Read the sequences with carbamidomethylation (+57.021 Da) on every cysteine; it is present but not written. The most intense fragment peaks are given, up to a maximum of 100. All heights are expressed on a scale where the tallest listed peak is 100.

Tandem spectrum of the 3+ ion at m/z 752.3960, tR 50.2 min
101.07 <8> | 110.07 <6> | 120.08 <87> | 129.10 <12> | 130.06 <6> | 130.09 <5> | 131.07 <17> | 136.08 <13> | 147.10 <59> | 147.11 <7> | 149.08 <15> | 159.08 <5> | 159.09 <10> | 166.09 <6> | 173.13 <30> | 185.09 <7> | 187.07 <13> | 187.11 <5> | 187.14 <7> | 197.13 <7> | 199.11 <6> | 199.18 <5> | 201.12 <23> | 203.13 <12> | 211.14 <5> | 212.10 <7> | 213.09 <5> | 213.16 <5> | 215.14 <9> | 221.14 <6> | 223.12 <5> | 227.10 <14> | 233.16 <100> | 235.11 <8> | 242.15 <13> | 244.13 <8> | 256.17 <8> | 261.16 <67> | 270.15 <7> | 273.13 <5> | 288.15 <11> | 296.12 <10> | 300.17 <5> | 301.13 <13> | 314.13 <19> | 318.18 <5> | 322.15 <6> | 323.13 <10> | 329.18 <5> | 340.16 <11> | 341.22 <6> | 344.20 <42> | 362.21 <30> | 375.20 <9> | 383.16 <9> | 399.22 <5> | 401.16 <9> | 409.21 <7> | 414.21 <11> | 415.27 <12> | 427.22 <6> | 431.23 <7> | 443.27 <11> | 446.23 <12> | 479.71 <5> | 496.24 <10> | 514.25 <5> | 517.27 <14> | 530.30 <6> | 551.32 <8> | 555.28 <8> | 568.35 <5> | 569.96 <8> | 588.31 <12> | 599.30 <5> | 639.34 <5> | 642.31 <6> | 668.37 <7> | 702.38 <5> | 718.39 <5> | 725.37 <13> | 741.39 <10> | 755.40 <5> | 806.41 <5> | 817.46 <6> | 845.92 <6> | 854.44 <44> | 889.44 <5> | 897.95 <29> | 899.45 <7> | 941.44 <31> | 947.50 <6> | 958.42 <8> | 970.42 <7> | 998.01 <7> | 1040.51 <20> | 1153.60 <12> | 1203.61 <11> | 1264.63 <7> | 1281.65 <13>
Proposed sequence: FLTVSPESIQLVSEHAAANNK (prob. 99%)
Modified residues: none
Formula: C99H159N27O33
Calculated monoisotopic mass: 2254.1594 Da
Cleavages seen: 16 of 20
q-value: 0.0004
Termini: one end was not made by the enzyme
Residues whose order the peaks leave open: F1-L2, P6-E7, S8-I9, S13-E14
Assigned peaks: [(101.07, "Q immonium"), (110.07, "H immonium"), (120.08, "F immonium"), (129.10, "y1-H2O"), (130.09, "y1-NH3"), (147.11, "y1"), (173.13, "internal TV-CO"), (185.09, "internal SP"), (187.14, "internal LT-CO"), (197.13, "internal LT-H2O"), (199.11, "internal PE-CO"), (201.12, "internal TV"), (213.16, "internal LV"), (215.14, "internal LT"), (227.10, "internal PE"), (233.16, "a2"), (242.15, "internal IQ"), (244.13, "y2-NH3"), (261.16, "b2"), (270.15, "internal TVS-H2O"), (288.15, "internal TVS"), (296.12, "internal SPE-H2O"), (314.13, "internal SPE"), (329.18, "internal SIQ"), (341.22, "internal QLV"), (344.20, "b3-H2O"), (362.21, "b3"), (375.20, "y3"), (401.16, "internal SPES"), (427.22, "internal PESI"), (443.27, "b4-H2O"), (446.23, "y4"), (517.27, "y5"), (530.30, "b5-H2O"), (555.28, "internal PESIQ"), (588.31, "y6"), (725.37, "y7"), (741.39, "y14²⁺"), (845.92, "y16-NH3²⁺"), (854.44, "y16²⁺"), (889.44, "y17-NH3²⁺"), (897.95, "y17²⁺"), (941.44, "y9"), (998.01, "b19²⁺"), (1040.51, "y10"), (1153.60, "y11"), (1264.63, "y12-NH3"), (1281.65, "y12")]

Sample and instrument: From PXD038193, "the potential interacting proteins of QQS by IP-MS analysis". organism=Arabidopsis thaliana. The study looks for proteins that interact with QQS in Arabidopsis anthers at flower stages 12-15. Anthers from plants overexpressing tagged QQS (35S:QQS-Flag or 35S:QQS-GFP) and from wild type were immunoprecipitated with anti-FLAG or anti-GFP and analysed by MS. Wild type serves as the background control for each tag. Sample details: material: anthers; time: flower stage 12-15; genotype: QQS overexpression (35S:QQS-GFP); extract: anti-GFP immunoprecipitation. Protease used: trypsin. MS instrument: LTQ | fragmentation: HCD.